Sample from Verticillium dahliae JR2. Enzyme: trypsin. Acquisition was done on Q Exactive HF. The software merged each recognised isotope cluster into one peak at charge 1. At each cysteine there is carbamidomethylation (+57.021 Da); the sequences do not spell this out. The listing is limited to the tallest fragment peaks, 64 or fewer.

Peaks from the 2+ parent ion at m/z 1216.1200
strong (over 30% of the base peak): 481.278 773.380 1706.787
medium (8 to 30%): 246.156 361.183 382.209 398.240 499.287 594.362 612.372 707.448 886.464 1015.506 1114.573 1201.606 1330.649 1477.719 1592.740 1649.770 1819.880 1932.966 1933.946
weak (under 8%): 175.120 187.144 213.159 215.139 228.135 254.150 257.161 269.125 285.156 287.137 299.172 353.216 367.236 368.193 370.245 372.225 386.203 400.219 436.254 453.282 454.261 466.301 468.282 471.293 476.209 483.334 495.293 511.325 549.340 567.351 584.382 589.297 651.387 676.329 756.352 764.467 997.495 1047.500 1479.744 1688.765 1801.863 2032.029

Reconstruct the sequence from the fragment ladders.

The precursor m/z of 1216.1200 at charge 2+ translates to a neutral mass of 2430.225 Da.

y ladder as read from the C-terminus, with water plus a proton (19.018) as the base:
y1 175.120: +156.102 = R
y2 246.156: +71.036 = A
y3 361.183: +115.027 = D
y4 476.209: +115.026 = D
y5 589.297: +113.088 = L/I
y6 676.329: +87.032 = S
y7 773.380: +97.051 = P
y8 886.464: +113.084 = L/I
y9 1015.506: +129.042 = E
y10 1114.573: +99.067 = V
y11 1201.606: +87.033 = S
y12 1330.649: +129.043 = E
y13 1477.719: +147.070 = F
y14 1592.740: +115.021 = D
y15 1649.770: +57.030 = G
y16 1706.787: +57.017 = G
y17 1819.880: +113.093 = L/I
y18 1932.966: +113.086 = L/I
y19 2032.029: +99.063 = V
MH+ minus the last y ion: 399.20 = residues left unassigned

b fragments, read from the N-terminus, starting with one proton (1.007):
b2 215.139: +214.132 = maybe L/I + T; order not shown
b? 400.219: +185.080 = maybe A + N, or G + Q; order not shown
b? 499.287: +99.068 = V
b? 612.372: +113.085 = L/I

Combined: {214.132}{185.080}VLLGGDFESVELPSLDDAR. These steps give only the mass of each gap. Each L may be isoleucine.

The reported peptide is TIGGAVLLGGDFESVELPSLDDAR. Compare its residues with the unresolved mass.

Gap 214.132 -> TI (214.132)
Gap 185.080 -> GGA (185.080)
Peptide mass: 2430.228 Da (calculated).

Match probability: 99%
Peak labels: 175.120 (y1); 187.144 (a2); 213.159 (internal VL); 215.139 (b2); 228.135 (internal IGG); 246.156 (y2); 254.150 (b3-H2O); 285.156 (internal GGAV); 299.172 (internal IGGA); 361.183 (y3); 372.225 (a5); 382.209 (b5-H2O); 400.219 (b5); 471.293 (a6); 476.209 (y4); 481.278 (b6-H2O); 499.287 (b6); 589.297 (y5); 594.362 (b7-H2O); 612.372 (b7); 676.329 (y6); 707.448 (b8-H2O); 756.352 (y7-NH3); 764.467 (b9-H2O); 773.380 (y7); 886.464 (y8); 997.495 (y9-H2O); 1015.506 (y9); 1114.573 (y10); 1201.606 (y11); 1330.649 (y12); 1477.719 (y13); 1592.740 (y14); 1649.770 (y15); 1688.765 (y16-H2O); 1706.787 (y16); 1801.863 (y17-H2O); 1819.880 (y17); 1932.966 (y18); 2032.029 (y19)